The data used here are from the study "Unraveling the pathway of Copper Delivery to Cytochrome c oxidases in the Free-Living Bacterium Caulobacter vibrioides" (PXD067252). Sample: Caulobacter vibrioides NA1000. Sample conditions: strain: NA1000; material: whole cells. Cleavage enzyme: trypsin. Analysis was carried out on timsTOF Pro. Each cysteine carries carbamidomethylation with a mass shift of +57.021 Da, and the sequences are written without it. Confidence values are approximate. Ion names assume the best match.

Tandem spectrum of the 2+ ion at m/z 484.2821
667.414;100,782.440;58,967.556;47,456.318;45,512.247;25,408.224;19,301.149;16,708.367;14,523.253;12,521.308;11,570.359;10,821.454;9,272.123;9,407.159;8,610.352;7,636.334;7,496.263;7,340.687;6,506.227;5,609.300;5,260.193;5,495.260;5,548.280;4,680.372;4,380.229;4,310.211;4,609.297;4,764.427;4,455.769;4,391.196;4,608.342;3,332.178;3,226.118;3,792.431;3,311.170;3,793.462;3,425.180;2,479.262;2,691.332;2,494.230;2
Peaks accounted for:
ion	m/z
y6+	667.414
y7+	782.440
prec+	967.556
y4+	456.318
b5+	512.247
internal PNPV	408.224
b3+	301.149
b7+	708.367
internal PNPVI	521.308
y5+	570.359
b8+	821.454
b6+	609.300
y2+	260.193
a7+	680.372
internal PVI	310.211
y7-H2O+	764.427
y8++	455.769
internal NPV	311.170
b7-NH3+	691.332
b5-H2O+	494.230
Best hit: GKDPNPVIK - 0.99
Modifications: none | Molecular formula: C43H74N12O13 | Calculated mass: 966.5498 Da | Error: -0.2 ppm | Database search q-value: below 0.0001 | From protein: Di-/tripeptide transporter (CCNA_03524, A0A0H3CBT4) | Species: Caulobacter vibrioides | Stretches of unproven order: none